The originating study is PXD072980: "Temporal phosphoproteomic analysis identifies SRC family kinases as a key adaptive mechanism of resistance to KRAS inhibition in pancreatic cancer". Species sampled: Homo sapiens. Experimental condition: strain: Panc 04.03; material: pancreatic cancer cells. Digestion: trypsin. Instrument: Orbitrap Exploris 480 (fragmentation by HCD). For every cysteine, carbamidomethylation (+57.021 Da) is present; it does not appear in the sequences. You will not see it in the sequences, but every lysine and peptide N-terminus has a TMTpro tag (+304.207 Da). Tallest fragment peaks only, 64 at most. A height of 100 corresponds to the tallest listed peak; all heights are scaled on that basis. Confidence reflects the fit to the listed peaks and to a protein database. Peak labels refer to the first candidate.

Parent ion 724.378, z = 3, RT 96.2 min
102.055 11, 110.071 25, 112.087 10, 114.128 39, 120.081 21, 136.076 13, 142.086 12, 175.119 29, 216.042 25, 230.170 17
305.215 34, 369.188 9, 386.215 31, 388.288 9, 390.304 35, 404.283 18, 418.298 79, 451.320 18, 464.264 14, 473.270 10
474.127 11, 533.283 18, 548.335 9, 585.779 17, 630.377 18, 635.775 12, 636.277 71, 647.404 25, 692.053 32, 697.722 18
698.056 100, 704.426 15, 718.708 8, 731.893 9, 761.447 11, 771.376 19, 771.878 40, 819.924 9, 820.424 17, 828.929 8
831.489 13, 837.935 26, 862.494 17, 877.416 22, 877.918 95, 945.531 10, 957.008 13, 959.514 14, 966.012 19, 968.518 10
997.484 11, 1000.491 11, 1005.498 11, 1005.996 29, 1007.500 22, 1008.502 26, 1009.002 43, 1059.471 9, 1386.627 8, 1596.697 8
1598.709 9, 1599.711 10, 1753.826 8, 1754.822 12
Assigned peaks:
175.119	y1
386.215	y3
533.283	y4
771.376	y9 2+
1753.826	y11
877.416	y11 2+
418.298	b1
630.377	b3
1059.471	b6
819.924	b8 2+
369.188	y3-NH3
390.304	a1
718.708	prec-NH3 3+
102.055	E immonium
112.087	R-NH3 immonium
120.081	F immonium
136.076	Y immonium
216.042	Y(ph) immonium
305.215	cleaved tag
1754.822	y11 iso1
Sequence: LPDGY(+79.97)EFKFPNR (0.99)
Elemental formula: C86[13C]14H150N19[15N]4O28P
Theoretical neutral mass: 2170.1109 Da
Share of listed intensity explained: 30%
Cleavages seen: 6 of 11
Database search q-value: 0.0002
Protein: Galectin-1 (LGALS1, P09382)
Position in protein: 101-112
Species: Homo sapiens